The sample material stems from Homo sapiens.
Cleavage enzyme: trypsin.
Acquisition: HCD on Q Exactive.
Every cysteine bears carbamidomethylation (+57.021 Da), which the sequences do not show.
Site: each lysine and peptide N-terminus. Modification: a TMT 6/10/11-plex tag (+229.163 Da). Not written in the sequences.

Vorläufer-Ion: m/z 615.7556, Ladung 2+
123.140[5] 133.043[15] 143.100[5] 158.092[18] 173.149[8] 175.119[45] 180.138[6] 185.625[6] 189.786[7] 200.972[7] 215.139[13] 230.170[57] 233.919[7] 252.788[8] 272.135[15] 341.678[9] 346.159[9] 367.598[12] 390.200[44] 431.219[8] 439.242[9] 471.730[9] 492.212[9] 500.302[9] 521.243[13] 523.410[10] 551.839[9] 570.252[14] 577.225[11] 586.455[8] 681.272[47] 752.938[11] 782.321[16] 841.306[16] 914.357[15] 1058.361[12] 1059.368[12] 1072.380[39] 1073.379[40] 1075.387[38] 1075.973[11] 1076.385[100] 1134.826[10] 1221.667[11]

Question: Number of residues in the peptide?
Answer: It has 7 residues.

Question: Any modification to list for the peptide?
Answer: No, nothing to report.

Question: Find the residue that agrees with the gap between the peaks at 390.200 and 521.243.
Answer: The separation is 131.043, consistent with methionine (M) at residue mass 131.040.

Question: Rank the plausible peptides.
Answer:
#1 CMCTCNR [0.95]

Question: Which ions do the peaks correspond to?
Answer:
mz,ion
175.119,y1
841.306,y6
390.200,b1
521.243,b2
681.272,b3
782.321,b4
158.092,y1-NH3
272.135,y2-NH3
133.043,immonium C(cam)
230.170,tag ion